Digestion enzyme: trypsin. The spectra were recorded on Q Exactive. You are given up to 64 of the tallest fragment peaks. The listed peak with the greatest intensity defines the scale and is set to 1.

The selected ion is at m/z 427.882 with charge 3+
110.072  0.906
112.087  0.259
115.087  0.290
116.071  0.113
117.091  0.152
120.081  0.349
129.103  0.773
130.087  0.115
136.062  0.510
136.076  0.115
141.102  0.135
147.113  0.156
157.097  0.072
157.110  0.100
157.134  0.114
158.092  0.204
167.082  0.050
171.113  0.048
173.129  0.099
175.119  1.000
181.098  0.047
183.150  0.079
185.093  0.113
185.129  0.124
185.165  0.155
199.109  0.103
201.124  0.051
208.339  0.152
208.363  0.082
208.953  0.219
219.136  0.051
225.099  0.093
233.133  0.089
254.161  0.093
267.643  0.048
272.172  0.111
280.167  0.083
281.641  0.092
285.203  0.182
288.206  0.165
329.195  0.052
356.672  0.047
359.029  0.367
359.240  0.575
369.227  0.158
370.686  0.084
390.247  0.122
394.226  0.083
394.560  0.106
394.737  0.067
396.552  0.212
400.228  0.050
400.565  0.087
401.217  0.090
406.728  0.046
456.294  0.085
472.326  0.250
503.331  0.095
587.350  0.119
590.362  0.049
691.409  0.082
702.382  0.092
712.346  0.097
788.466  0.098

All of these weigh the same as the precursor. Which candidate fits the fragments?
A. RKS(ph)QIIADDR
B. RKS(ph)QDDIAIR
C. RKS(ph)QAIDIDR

Best fit: B
b and y ions matched in the spectrum: 3 for A, 7 for B and 3 for C.

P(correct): 99%
Peak identities: imm. R-NH3 (112.087), y1-H2O (157.110), y1-NH3 (158.092), y1 (175.119), b2 (285.203), y2 (288.206), b6-H3PO4^2 (356.672), y3 (359.240), y4 (472.326), y5 (587.350), y6 (702.382), b6-H3PO4 (712.346)